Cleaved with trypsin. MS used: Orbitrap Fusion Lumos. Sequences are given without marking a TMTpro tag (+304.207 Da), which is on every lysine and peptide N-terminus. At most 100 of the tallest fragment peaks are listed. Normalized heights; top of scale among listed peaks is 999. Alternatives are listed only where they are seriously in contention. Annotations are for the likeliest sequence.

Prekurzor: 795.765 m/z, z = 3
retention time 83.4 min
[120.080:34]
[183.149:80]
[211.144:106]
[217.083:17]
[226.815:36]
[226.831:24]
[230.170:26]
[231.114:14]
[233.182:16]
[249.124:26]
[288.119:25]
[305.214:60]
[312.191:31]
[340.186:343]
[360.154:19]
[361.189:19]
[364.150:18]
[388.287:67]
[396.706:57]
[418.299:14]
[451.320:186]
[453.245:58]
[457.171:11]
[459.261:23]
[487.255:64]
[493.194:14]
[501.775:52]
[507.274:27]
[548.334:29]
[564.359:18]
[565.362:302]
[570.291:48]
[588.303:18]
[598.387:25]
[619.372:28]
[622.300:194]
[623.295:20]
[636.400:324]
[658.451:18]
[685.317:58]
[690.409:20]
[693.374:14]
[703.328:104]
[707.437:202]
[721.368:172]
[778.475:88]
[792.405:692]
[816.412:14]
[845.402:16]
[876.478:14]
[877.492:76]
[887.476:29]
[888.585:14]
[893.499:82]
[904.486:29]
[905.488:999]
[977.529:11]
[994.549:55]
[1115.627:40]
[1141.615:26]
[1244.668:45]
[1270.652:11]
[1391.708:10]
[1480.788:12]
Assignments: 451.320 [y1] | 565.362 [y2] | 636.400 [y3] | 707.437 [y4] | 778.475 [y5] | 893.499 [y6] | 994.549 [y7] | 1141.615 [y8] | 1270.652 [y9] | 1480.788 [y11] | 507.274 [b2] | 622.300 [b3] | 721.368 [b4] | 792.405 [b5] | 905.488 [b6] | 1115.627 [b8] | 1244.668 [b9] | 548.334 [y2-NH3] | 619.372 [y3-NH3] | 690.409 [y4-NH3] | 876.478 [y6-NH3] | 977.529 [y7-NH3] | 887.476 [b6-H2O] | 693.374 [a4] | 877.492 [a6] | 183.149 [internal LP-CO] | 211.144 [internal LP] | 217.083 [internal TD] | 231.114 [internal FT-H2O] | 249.124 [internal FT] | 288.119 [internal TDA] | 340.186 [internal PLE] | 364.150 [internal FTD] | 487.255 [internal PLEF] | 493.194 [internal EFTD] | 588.303 [internal PLEFT] | 703.328 [internal PLEFTD] | 120.080 [imm(F)] | 305.214 [whole tag]
Candidate peptides: {"SDDVALPLEFTDAAANK": 0.99}
PTMs: only the fixed ones | Molecular formula: C93[13C]14H171N21[15N]4O35 | Calculated monoisotopic mass: 2384.2721 Da | Matched intensity: 86% | Backbone bonds with an ion: 14 of 16 | Order taken from the database: S1-D2, P7-L8